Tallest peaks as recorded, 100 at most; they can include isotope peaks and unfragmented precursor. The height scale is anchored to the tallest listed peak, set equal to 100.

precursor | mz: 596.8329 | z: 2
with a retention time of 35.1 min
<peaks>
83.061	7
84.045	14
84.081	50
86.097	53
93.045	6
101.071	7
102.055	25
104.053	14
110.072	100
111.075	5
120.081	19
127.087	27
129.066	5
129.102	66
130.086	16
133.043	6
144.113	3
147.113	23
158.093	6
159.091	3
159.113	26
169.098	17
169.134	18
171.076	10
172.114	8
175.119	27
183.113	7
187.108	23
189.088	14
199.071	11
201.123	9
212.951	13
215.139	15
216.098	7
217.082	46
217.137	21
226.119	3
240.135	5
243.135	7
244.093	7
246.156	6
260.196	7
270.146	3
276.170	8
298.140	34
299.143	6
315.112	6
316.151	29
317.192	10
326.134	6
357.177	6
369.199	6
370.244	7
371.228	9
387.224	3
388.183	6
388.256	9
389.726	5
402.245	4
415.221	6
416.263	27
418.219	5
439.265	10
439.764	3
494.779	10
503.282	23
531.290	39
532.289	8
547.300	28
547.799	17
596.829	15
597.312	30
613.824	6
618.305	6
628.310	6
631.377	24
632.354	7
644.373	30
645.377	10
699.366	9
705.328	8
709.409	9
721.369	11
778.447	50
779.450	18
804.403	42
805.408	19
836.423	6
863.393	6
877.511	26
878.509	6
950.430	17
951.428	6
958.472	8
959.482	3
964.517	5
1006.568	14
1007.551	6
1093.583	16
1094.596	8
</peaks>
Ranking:
1. VSEVFKDQLK [0.99]
Modifications: none
Elemental formula: C54H89N13O17
Theoretical neutral mass: 1191.6499 Da
Share of listed intensity explained: 48%
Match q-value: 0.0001
Protein's organism: Dreissena polymorpha
Neutral mass: 1191.651 Da
Order not shown by the fragments: none
Labelled peaks:
84.05,imm E-H2O
84.08,imm K-NH3
86.10,imm L/I
101.07,imm Q
102.06,imm E
120.08,imm F
129.10,y1-H2O
130.09,y1-NH3
147.11,y1
159.11,a2
169.10,b2-H2O
187.11,b2
260.20,y2
298.14,b3-H2O
299.14,b3-H2O iso1
316.15,b3
357.18,internal DQL
370.24,y3-H2O
371.23,y3-NH3
387.22,a4
388.26,y3
389.73,y6^2+
415.22,b4
439.27,y7^2+
439.76,y7^2+ iso1
494.78,y8-H2O^2+
503.28,y4
547.30,y9^2+
547.80,y9^2+ iso1
596.83,p^2+
631.38,y5
778.45,y6
779.45,y6 iso1
877.51,y7
878.51,y7 iso1
1006.57,y8
1093.58,y9
1094.60,y9 iso1

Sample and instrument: organism=Dreissena polymorpha. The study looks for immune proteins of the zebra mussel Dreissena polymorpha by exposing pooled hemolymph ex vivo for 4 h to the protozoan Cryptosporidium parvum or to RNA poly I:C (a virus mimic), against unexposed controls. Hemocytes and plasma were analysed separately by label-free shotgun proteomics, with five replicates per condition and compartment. Enzyme used for proteolysis: trypsin. The mass spectrometer was Q Exactive HF.